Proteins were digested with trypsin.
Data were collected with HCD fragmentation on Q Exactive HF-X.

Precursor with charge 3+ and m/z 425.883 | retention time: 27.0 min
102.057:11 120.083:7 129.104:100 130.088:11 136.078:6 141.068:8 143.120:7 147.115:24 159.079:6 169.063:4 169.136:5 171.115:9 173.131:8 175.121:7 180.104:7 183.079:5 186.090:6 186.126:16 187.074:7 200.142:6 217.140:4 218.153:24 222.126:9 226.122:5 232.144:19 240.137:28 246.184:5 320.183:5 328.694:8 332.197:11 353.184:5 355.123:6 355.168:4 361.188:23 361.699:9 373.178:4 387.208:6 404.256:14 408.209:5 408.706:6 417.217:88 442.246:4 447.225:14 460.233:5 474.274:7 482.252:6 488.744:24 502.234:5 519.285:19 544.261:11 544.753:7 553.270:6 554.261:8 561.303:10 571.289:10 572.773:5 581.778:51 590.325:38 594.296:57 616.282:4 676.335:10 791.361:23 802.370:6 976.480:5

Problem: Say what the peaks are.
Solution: y1 = 175.12 | y2 = 232.14 | y3 = 361.19 | y4 = 474.27 | y5 = 561.30 | y6 = 676.34 | y7 = 791.36 | y8^2+ = 460.23 | y9 = 976.48 | y9^2+ = 488.74 | y10^2+ = 553.27 | y11^2+ = 581.78 | b2 = 171.12 | b8 = 802.37 | y10-H2O^2+ = 544.26 | y10-NH3^2+ = 544.75 | y11-H2O^2+ = 572.77 | a2 = 143.12 | imm E = 102.06

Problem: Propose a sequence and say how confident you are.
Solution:
1. LGEGKDDSIEGR (99%)

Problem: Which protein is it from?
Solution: HD domain-containing protein (KII88_01780, A0AB35FXA0, Leuconostoc gelidum), residues 120 to 131 (not unique: other genes encoding it, 1).

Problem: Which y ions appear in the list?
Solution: y1, y2, y3, y4, y5, y6, y7, y8, y9, y10 and y11.

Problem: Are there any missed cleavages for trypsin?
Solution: 1, after K5.